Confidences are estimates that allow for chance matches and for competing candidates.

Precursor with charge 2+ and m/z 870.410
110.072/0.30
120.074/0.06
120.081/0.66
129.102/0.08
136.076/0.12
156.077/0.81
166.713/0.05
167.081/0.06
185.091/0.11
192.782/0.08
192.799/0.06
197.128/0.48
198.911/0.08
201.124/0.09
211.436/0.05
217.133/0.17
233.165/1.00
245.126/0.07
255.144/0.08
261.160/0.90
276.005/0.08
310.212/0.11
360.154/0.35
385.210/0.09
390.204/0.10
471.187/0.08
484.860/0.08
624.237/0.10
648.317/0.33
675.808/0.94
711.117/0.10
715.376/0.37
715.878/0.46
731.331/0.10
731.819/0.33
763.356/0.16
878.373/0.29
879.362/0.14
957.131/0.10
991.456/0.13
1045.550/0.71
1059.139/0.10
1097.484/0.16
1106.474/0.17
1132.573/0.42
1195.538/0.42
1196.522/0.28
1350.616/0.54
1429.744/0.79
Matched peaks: y1 156.077 | y2 255.144 | y5 648.317 | y6 763.356 | y7 878.373 | y8 991.456 | y9 1106.474 | y11 1350.616 | y11++ 675.808 | b2 261.160 | b3 390.204 | y12-NH3++ 731.819 | b6-H2O 731.331 | a2 233.165 | int(PF-CO) 217.133 | int(PF) 245.126 | int(PFD) 360.154 | Imm-H 110.072 | Imm-F 120.081
ID: FLEPFDIDDHQQVH, firm
Calculated mass: 1738.7951 Da
Explained intensity: 56%
Bond coverage: 9 of 13
Source protein: Complement C1r subcomponent (C1R, P00736)
Species: Homo sapiens
Precursor neutral mass: 1738.805 Da

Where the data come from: Material from Homo sapiens was analysed. Peptides were fragmented with HCD.